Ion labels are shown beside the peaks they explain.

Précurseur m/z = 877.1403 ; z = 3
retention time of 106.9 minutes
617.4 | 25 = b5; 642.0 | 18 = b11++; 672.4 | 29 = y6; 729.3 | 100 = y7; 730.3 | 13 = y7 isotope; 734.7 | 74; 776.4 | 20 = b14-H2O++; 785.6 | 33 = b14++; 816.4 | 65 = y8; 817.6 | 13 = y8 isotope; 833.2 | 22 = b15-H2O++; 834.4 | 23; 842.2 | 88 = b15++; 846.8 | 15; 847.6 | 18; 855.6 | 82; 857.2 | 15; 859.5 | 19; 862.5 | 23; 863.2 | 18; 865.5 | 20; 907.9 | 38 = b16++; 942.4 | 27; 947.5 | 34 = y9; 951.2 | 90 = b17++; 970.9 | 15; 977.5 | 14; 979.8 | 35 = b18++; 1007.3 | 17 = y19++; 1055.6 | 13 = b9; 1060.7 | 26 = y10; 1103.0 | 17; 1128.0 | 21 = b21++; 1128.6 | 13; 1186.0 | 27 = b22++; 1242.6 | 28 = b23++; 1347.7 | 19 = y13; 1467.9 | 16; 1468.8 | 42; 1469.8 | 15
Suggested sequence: RYILAPK[+43.0058]GIQVGTEIMSGPEADIK
Confidence: fairly high, 85%
Other contenders: n/a
Modified residues: carbamylation on K7 | Theoretical neutral mass: 2628.3945 Da | Precursor mass error: +1.7 ppm | Bonds covered: 11 of 23 | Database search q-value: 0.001 | Protein: Large ribosomal subunit protein uL2 (rplB, P42919) | Residues: 102-125 | Neutral mass: 2628.399 Da

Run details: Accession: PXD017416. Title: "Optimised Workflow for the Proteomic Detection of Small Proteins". Sample species: Bacillus subtilis subsp. subtilis str. 168. Sample details: strain: 168 trp+; material: cells; extract: Lys-C digest; method: LTQ Orbitrap Elite, CID. Fragmentation: CID. Fragment tolerance: 0.5 m/z.